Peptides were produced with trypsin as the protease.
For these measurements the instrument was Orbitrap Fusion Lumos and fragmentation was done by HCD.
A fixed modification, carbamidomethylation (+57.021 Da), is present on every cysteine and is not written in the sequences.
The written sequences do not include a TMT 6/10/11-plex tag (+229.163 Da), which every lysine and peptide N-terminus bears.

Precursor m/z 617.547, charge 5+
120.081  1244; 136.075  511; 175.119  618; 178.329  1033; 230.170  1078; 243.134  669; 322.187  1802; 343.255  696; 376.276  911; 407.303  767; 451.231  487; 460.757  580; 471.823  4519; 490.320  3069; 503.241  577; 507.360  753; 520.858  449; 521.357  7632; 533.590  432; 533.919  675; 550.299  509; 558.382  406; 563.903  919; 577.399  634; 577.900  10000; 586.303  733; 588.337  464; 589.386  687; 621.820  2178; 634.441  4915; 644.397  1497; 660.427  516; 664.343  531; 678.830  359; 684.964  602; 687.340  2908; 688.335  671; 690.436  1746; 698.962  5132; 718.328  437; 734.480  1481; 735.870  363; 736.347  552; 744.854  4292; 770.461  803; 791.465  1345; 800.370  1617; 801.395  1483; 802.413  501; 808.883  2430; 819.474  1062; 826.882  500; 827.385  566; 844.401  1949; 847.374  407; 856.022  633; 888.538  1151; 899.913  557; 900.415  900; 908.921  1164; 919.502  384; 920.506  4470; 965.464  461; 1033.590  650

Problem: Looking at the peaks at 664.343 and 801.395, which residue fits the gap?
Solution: The gap comes to 137.052. The residue that fits is histidine (H), residue mass 137.059.

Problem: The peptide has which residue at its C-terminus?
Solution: Arginine, i.e. R.

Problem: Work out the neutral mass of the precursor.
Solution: Using (m/z − 1.00728) × 5, the mass is 3082.699 Da.

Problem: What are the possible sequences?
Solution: IIKEVLLEAQDMAVRDHNVEFR
Confidence: very strong, 99%
Could also be: -

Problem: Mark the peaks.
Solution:
577.900 b6++
521.357 b5++
698.962 b8++
634.441 b7++
471.823 b4++
744.854 y12++
687.340 y11++
808.883 y13++
621.820 y10++
844.401 y14++
322.187 y2
800.370 y13-NH3++
801.395 y6
734.480 b9++
120.081 Imm-F
908.921 y15++
230.170 whole tag
900.415 y15-NH3++
407.303 b3++
586.303 y9++
343.255 b1
243.134 internal-LE
856.022 b11++
175.119 y1
899.913 y15-H2O++
736.347 y12-NH3++
664.343 y5
550.299 y4
451.231 y3
965.464 y16++
678.830 y11-NH3++